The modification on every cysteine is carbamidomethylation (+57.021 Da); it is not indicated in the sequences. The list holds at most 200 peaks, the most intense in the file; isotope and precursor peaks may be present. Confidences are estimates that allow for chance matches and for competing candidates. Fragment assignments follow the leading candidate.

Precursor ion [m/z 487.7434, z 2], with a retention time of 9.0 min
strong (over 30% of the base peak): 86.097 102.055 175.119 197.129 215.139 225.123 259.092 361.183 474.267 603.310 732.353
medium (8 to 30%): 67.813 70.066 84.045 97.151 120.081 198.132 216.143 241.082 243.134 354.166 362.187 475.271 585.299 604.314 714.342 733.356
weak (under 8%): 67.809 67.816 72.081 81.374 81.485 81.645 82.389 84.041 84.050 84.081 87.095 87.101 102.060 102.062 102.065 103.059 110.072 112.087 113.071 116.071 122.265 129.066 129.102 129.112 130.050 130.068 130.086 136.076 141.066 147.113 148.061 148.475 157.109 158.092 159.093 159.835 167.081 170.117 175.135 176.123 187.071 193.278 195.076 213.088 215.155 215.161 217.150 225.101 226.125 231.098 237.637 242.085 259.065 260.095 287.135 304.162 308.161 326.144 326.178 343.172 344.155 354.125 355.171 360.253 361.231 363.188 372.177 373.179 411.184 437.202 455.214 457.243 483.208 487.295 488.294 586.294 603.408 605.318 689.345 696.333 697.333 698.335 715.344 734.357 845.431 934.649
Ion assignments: [(84.05, "E-H2O immonium"), (86.10, "L/I immonium"), (87.10, "L/I immonium isotope"), (102.06, "a1"), (112.09, "R-NH3 immonium"), (157.11, "y1-H2O"), (158.09, "y1-NH3"), (175.12, "y1"), (176.12, "y1 isotope"), (187.07, "int GE"), (215.14, "a2"), (216.14, "a2 isotope"), (225.12, "b2-H2O"), (226.13, "b2-H2O isotope"), (231.10, "int EE-CO"), (237.64, "y4 2+"), (241.08, "int EE-H2O"), (242.09, "int EE-H2O isotope"), (243.13, "b2"), (259.09, "int EE"), (260.10, "int EE isotope"), (287.14, "y2-NH3"), (304.16, "y2"), (343.17, "y3-H2O"), (344.16, "y3-NH3"), (354.17, "b3-H2O"), (355.17, "b3-H2O isotope"), (361.18, "y3"), (362.19, "y3 isotope"), (363.19, "y3 2nd isotope"), (372.18, "b3"), (373.18, "b3 isotope"), (457.24, "y4-NH3"), (474.27, "y4"), (475.27, "y4 isotope"), (483.21, "b4-H2O"), (585.30, "y5-H2O"), (603.31, "y5"), (604.31, "y5 isotope"), (605.32, "y5 2nd isotope"), (714.34, "y6-H2O"), (715.34, "y6-H2O isotope"), (732.35, "y6"), (733.36, "y6 isotope"), (734.36, "y6 2nd isotope"), (845.43, "y7")]
Ranking:
1) ELEELGER (99%)
PTMs: none
Calculated monoisotopic mass: 973.4716 Da
Bond coverage: 7 of 7
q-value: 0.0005

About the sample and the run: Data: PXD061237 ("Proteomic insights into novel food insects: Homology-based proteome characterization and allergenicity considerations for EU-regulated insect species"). Six edible insect species were profiled by nanoflow LC-MS/MS to build homology-based protein databases and detect allergens. The design compares species rather than treatments. Recorded for this sample: material: dried whole insect powder. Protein cleavage by trypsin. Recorded on Q Exactive HF.